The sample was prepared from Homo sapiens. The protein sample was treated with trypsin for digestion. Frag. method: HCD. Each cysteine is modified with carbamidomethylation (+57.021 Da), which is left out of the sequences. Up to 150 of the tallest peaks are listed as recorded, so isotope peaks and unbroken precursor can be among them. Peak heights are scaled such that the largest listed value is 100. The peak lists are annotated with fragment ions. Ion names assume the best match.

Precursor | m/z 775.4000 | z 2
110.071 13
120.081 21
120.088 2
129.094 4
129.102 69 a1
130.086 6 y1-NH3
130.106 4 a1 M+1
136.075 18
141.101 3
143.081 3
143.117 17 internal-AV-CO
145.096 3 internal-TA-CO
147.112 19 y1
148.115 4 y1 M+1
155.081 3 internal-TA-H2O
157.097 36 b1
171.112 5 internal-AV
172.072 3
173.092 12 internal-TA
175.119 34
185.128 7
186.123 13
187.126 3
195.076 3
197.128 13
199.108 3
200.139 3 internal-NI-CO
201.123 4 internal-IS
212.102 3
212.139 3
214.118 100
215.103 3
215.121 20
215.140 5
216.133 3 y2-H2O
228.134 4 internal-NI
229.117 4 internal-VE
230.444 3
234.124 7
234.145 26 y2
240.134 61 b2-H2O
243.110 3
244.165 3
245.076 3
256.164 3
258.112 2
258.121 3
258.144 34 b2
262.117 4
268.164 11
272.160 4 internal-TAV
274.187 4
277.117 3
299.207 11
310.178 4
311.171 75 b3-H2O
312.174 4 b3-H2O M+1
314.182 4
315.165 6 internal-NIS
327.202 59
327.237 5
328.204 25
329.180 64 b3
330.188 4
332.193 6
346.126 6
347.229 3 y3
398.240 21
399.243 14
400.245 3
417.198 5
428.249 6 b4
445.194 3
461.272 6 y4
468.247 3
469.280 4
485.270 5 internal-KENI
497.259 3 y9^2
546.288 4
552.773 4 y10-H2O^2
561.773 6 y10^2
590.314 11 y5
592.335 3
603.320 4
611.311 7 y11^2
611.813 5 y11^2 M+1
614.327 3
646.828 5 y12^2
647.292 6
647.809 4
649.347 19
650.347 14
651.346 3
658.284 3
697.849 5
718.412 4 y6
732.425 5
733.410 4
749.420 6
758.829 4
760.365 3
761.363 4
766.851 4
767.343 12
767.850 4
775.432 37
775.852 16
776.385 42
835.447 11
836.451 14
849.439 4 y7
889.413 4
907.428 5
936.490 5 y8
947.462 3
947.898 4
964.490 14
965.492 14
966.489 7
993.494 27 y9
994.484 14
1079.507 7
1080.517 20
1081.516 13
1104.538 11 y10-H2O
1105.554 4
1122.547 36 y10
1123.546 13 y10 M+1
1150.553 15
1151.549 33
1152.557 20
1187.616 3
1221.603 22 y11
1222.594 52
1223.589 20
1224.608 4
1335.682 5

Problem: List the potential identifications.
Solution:
#1 [Carbamyl]-LTAVEGSMKENISK | confident, 99%

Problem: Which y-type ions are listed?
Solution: y1, y2, y3, y4, y5, y6, y7, y8, y9, y10, y11 and y12.

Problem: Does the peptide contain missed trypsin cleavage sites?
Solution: 1 altogether: after K9.

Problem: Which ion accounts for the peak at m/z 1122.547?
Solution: That's y10 at m/z 1122.547, in other words the last 10 residues (EGSMKENISK), charge 1+.

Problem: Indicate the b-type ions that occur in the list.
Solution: b1, b2, b3 and b4.